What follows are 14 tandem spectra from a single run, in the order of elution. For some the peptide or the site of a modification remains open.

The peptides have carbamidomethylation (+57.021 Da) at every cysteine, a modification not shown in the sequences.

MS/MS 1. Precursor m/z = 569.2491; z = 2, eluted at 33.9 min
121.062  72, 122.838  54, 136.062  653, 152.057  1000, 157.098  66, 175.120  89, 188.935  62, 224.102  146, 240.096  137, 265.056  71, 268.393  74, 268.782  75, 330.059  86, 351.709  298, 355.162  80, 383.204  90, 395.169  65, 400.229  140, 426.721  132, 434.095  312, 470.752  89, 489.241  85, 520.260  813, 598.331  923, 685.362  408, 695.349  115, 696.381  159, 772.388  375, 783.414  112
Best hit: S(ph)PTSSPTPQR - 0.95
Modifications: phosphorylation on S1; Mass error: -2.3 ppm
Assignments: [(598.331, "y5+"), (520.260, "precursor-H3PO4++"), (685.362, "y6+"), (772.388, "y7+"), (400.229, "y3+"), (383.204, "y3-NH3+"), (175.120, "y1+"), (355.162, "b4-H3PO4+"), (265.056, "b2+")]

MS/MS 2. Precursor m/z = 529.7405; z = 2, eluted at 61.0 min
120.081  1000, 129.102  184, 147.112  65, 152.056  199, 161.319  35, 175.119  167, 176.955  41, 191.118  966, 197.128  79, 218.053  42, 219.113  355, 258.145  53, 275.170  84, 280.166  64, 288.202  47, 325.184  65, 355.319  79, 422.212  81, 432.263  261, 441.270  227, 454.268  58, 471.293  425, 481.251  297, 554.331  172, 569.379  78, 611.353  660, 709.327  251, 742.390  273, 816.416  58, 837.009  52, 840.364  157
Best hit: AFMGT(ph)PVQK - 0.99
Modifications: phosphorylation on T5; Mass error: -0.3 ppm
Assignments: [(120.081, "F immonium"), (191.118, "a2+"), (611.353, "y6-H3PO4+"), (471.293, "y4+"), (219.113, "b2+"), (742.390, "y7-H3PO4+"), (709.327, "y6+"), (129.102, "y1-H2O+"), (554.331, "y5-H3PO4+"), (840.364, "y7+"), (275.170, "y2+"), (197.128, "int(PV)"), (147.112, "y1+"), (325.184, "int(PVQ)"), (454.268, "y4-NH3+"), (258.145, "y2-NH3+")]

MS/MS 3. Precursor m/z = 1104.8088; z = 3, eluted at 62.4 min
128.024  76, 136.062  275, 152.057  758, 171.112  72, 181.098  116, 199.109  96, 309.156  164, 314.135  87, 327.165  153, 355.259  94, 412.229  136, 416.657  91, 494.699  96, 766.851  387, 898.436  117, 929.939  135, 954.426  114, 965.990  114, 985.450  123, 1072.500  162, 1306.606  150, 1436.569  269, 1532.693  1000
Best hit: TNSDSALHQSTMT(ph)PTQPESFSSGSQDVHQK - 0.40; else TNSDSALHQS(ph)TMTPTQPESFSSGSQDVHQK - 0.20; else TNSDSALHQST(ph)MTPTQPESFSSGSQDVHQK - 0.15; else TNSDS(ph)ALHQSTMTPTQPESFSSGSQDVHQK - 0.05
Assignments, assuming the first: [(1532.693, "y14+"), (766.851, "y14++"), (309.156, "int(PTQ-H2O)"), (1072.500, "y10+"), (327.165, "int(PTQ)"), (1306.606, "y12+"), (412.229, "y3+"), (929.939, "y17++"), (898.436, "y8+"), (181.098, "int(PT-H2O)"), (954.426, "b9+"), (199.109, "int(PT)"), (314.135, "int(PES)"), (171.112, "int(PT-CO)")]

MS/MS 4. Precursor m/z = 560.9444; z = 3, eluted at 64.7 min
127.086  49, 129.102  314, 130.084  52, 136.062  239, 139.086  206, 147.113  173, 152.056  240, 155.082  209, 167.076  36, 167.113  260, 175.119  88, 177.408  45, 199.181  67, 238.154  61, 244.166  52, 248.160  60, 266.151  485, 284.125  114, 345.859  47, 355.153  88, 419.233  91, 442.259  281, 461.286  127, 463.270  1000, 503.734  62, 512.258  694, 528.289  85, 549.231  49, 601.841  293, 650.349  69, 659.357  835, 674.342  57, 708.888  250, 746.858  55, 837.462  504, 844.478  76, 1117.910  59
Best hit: S(ph)PVDSGTILREPTTK - 0.90
Modifications: phosphorylation on S1; Mass error: -1.0 ppm
Assignments: [(659.357, "y12++"), (266.151, "b3-H3PO4+"), (129.102, "y1-H2O+"), (601.841, "y11++"), (708.888, "y13++"), (147.113, "y1+"), (528.289, "precursor-H3PO4+++"), (650.349, "y12-H2O++"), (248.160, "y2+"), (130.084, "y1-NH3+")]

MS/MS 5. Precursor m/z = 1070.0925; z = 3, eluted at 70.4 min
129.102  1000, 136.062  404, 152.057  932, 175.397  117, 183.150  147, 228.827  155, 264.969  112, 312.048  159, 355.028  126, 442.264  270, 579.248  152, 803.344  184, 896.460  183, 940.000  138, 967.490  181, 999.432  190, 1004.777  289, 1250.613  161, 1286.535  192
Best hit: KVVDYSQFQES(ph)DDADEDYGRDS(ph)GPPTK - 0.35; else KVVDYS(ph)QFQESDDADEDYGRDS(ph)GPPTK - 0.05; else KVVDYSQFQES(ph)DDADEDY(ph)GRDSGPPTK - 0.05
Assignments, assuming the first: [(129.102, "y1-H2O+"), (442.264, "b4+"), (896.460, "y9-H3PO4+"), (967.490, "b8+"), (579.248, "y10++")]

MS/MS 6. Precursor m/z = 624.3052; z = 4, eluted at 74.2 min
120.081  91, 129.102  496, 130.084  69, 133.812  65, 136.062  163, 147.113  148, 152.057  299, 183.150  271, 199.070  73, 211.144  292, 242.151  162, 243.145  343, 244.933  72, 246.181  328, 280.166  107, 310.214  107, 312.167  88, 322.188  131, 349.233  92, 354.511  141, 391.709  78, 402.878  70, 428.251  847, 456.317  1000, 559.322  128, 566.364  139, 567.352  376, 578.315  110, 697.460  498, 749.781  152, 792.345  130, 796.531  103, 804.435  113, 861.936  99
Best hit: NKS(ph)TSSAMSGSHQDLSVIQPIVK - 0.35; else NKSTSS(ph)AMSGSHQDLSVIQPIVK - 0.20; else NKSTS(ph)SAMSGSHQDLSVIQPIVK - 0.15; else NKST(ph)SSAMSGSHQDLSVIQPIVK - 0.05
Assignments, assuming the first: [(456.317, "y4+"), (428.251, "int(SVIQ)"), (697.460, "y6+"), (129.102, "y1-H2O+"), (567.352, "y5-NH3+"), (243.145, "b2+"), (246.181, "y2+"), (211.144, "int(PI)"), (183.150, "int(PI-CO)"), (242.151, "int(IQ)"), (749.781, "b14++"), (147.113, "y1+"), (804.435, "y15++"), (310.214, "int(PIV)"), (796.531, "y7+"), (349.233, "y6++"), (312.167, "b3-H3PO4+")]

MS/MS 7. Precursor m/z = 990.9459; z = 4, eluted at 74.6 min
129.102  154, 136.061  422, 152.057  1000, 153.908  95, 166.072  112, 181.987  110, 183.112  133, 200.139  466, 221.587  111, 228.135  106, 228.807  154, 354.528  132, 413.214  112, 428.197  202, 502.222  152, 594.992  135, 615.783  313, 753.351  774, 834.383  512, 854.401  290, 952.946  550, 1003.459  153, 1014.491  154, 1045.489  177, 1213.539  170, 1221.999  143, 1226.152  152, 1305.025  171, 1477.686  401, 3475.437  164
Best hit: QVPVM(ox)QGTGMQGASIQGGSQPGGFS(ph)PGQNQVTPQDHEK - 0.60
Assignments: [(753.351, "y6+"), (952.946, "y18-H3PO4++"), (200.139, "a2+"), (1477.686, "y13+"), (854.401, "y7+"), (1045.489, "b10+"), (1213.539, "b12-NH3+"), (129.102, "y1-H2O+"), (413.214, "y3+"), (228.135, "b2+")]

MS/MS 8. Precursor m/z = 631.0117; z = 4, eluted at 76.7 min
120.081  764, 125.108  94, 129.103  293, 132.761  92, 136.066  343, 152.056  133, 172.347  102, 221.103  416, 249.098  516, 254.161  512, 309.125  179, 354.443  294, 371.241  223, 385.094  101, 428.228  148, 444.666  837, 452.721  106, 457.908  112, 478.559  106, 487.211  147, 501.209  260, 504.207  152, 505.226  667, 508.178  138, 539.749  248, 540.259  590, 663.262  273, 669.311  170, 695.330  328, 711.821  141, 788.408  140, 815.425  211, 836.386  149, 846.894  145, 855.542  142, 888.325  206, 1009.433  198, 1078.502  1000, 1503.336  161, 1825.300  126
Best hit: (pyro)-QHSGDHENLMNVPS(ph)DKEMFSR - 0.90
Modifications: cyclisation to pyroglutamate on the N-terminus and phosphorylation on S14; Mass error: -0.9 ppm
Assignments: [(1078.502, "y9-H3PO4+"), (444.666, "b8++"), (120.081, "F immonium"), (540.259, "y4+"), (249.098, "b2+"), (221.103, "a2+"), (501.209, "b9++"), (539.749, "y9-H3PO4++"), (888.325, "b8+"), (669.311, "y5+"), (711.821, "y12-H3PO4++"), (508.178, "b5+")]

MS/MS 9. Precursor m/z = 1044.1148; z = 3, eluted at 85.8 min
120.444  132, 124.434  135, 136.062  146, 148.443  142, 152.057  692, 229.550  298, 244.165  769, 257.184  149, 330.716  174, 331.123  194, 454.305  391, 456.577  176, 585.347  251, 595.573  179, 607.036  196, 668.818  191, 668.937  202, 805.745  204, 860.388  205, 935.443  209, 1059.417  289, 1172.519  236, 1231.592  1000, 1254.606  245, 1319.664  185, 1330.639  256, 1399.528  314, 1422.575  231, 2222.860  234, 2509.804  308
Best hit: TREEEEDS(ph)TIEASDQVSDDTVEMPLPK - 0.45; else TREEEEDST(ph)IEASDQVSDDTVEMPLPK - 0.25; else T(ph)REEEEDSTIEASDQVSDDTVEMPLPK - 0.20
Assignments, assuming the first: [(1231.592, "y11+"), (244.165, "y2+"), (454.305, "y4+"), (1399.528, "b11+"), (1059.417, "b9-H3PO4+"), (1330.639, "y12+"), (585.347, "y5+"), (1172.519, "b10-H3PO4+"), (331.123, "int(SDQ)")]

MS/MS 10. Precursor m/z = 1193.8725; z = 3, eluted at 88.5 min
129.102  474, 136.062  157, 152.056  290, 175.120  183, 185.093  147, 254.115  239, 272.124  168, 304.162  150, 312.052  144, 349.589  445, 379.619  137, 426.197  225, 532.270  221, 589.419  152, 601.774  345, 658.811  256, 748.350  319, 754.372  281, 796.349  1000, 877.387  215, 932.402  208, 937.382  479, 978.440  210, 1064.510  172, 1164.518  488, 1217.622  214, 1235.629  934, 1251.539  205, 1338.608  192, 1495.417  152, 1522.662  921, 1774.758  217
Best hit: EAKPGAAEPEVGVPSSLSPSS(ph)PSSSWTETDVEER - 0.85
Modifications: phosphorylation on S21; Mass error: +0.5 ppm
Assignments: [(796.349, "y14-H3PO4++"), (1235.629, "b13+"), (1522.662, "y13+"), (1164.518, "y9+"), (937.382, "y16++"), (748.350, "y6+"), (754.372, "b8+"), (254.115, "int(AAE-H2O)"), (426.197, "int(PGAAE)"), (532.270, "y4+"), (877.387, "y7+"), (1217.622, "b13-H2O+"), (978.440, "y8+"), (1251.539, "y10+"), (175.120, "y1+"), (272.124, "int(AAE)"), (304.162, "y2+"), (185.093, "int(PS)")]

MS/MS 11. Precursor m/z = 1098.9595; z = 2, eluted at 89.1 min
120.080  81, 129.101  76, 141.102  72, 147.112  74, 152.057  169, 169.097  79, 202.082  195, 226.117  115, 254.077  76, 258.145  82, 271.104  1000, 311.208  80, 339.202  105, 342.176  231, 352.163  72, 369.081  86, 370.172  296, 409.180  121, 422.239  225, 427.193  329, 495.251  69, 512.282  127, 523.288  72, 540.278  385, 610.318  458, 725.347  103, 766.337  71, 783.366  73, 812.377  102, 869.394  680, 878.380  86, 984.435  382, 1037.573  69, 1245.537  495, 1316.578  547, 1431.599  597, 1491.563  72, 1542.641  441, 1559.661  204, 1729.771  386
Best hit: SNS(ph)VGIQDAFNDGSDSTFQK - 0.90; else S(ph)NSVGIQDAFNDGSDSTFQK - 0.05
Modifications: phosphorylation on S3; Mass error: +1.6 ppm
Assignments, assuming the first: [(271.104, "b3-H3PO4+"), (869.394, "y8+"), (1431.599, "y13+"), (1316.578, "y12+"), (1245.537, "y11+"), (610.318, "y5+"), (1542.641, "y14-NH3+"), (1729.771, "y16+"), (540.278, "b6-H3PO4+"), (984.435, "y9+"), (427.193, "b5-H3PO4+"), (370.172, "b4-H3PO4+"), (422.239, "y3+"), (1559.661, "y14+"), (202.082, "b2+"), (725.347, "y6+"), (812.377, "y7+"), (369.081, "b3+"), (258.145, "y2-NH3+"), (120.080, "F immonium"), (129.101, "y1-H2O+"), (147.112, "y1+"), (783.366, "b8-H3PO4+"), (523.288, "y4+")]

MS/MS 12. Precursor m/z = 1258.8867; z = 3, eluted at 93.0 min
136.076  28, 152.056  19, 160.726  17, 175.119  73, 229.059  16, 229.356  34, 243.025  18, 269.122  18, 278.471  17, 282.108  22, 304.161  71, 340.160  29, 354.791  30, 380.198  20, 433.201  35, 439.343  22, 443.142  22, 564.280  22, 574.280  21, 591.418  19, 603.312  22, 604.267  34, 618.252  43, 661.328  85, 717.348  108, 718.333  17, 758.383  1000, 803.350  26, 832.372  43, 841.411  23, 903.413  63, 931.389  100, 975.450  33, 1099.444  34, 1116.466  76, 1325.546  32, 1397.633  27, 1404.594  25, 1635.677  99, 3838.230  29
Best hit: GQPGNAYDGAGQPSAAYLSMSQGAVANANST(ph)PPPYER - 0.75; else GQPGNAYDGAGQPSAAYLSMSQGAVANANS(ph)TPPPYER - 0.15
Assignments, assuming the first: [(758.383, "y6+"), (931.389, "b10+"), (661.328, "y5+"), (1116.466, "b12+"), (175.119, "y1+"), (304.161, "y2+"), (618.252, "int(PGNAYD)"), (1099.444, "b12-NH3+"), (1325.546, "y11+"), (340.160, "b4+"), (136.076, "Y immonium"), (803.350, "y15-H2O++"), (841.411, "y7-H3PO4+"), (564.280, "y4+"), (603.312, "int(PSAAYL)"), (269.122, "int(PGN)")]

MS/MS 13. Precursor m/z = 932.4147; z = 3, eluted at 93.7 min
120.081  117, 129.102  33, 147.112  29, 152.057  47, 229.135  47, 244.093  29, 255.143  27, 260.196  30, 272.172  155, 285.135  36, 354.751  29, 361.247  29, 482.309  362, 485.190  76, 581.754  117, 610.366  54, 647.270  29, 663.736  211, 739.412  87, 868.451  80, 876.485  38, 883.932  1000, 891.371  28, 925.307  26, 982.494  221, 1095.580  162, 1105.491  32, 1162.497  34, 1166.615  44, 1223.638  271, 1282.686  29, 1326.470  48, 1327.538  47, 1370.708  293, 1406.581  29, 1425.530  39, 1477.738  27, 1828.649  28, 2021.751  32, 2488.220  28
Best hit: HFS(ph)QSEETGNEVFGALNEEQPLPR - 0.55; else HFSQS(ph)EETGNEVFGALNEEQPLPR - 0.45
Assignments, assuming the first: [(482.309, "y4+"), (1370.708, "y12+"), (1223.638, "y11+"), (982.494, "y8+"), (663.736, "b11++"), (1095.580, "y9+"), (272.172, "y2+"), (120.081, "F immonium"), (739.412, "y6+"), (868.451, "y7+"), (610.366, "y5+"), (1326.470, "b11+"), (1166.615, "y10+"), (1425.530, "b12+"), (285.135, "b2+"), (244.093, "int(NE)"), (255.143, "y2-NH3+"), (925.307, "b7+")]

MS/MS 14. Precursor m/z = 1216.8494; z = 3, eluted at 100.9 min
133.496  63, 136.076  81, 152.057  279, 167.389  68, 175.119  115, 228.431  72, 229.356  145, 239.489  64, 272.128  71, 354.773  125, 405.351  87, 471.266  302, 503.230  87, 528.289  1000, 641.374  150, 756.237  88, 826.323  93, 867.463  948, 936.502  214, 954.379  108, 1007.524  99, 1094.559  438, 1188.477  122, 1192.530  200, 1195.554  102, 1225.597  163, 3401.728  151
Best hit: GAEQDNPNQYSWGENYAGSSGLMSAS(ph)PELGPAQR - 0.90
Modifications: phosphorylation on S26; Mass error: +0.1 ppm
Assignments: [(528.289, "y5+"), (867.463, "y8+"), (1094.559, "y11-H3PO4+"), (471.266, "y4+"), (936.502, "y9-H3PO4+"), (1192.530, "y11+"), (1225.597, "y12-H3PO4+"), (641.374, "y6+"), (175.119, "y1+"), (954.379, "b9+"), (1007.524, "y10-H3PO4+"), (826.323, "b8+"), (136.076, "Y immonium")]

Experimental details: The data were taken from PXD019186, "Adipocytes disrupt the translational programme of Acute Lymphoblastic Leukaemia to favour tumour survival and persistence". The sample was taken from Homo sapiens. Recorded for this sample: strain: Nalm-6; material: leukaemia cells isolated from co-culture; health: acute lymphoblastic leukaemia; medium: RPMI 1640 with 10% FBS; extract: phosphopeptides (TiO2 enrichment). The protease here was trypsin. These spectra were measured on Q Exactive.